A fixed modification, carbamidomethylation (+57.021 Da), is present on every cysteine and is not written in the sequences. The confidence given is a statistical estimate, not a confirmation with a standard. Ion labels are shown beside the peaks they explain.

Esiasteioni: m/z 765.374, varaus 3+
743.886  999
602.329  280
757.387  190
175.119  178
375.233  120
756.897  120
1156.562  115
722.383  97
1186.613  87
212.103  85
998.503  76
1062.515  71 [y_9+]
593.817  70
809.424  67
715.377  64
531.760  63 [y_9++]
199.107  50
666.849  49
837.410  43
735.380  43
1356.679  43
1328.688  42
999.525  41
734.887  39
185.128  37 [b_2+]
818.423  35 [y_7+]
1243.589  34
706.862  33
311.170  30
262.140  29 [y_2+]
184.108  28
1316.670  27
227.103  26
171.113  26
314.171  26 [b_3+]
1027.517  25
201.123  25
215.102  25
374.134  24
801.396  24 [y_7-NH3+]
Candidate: ALEYM(ox)GLQPNVPM(ox)ESINIDK [0.90]
Modified residues: oxidation on M5 and oxidation on M13
Calculated mass: 2293.0970 Da
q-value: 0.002
Source protein: 3-isopropylmalate dehydratase large subunit (leuC, Q1LKH4)
Observed mass: 2293.100 Da

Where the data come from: The biological material was derived from Cupriavidus metallidurans CH34. Recorded for this sample: medium: Tris-buffered mineral salt medium with sodium gluconate. The digesting enzyme was trypsin. Spectra were recorded on Orbitrap Exploris 480 using HCD fragmentation.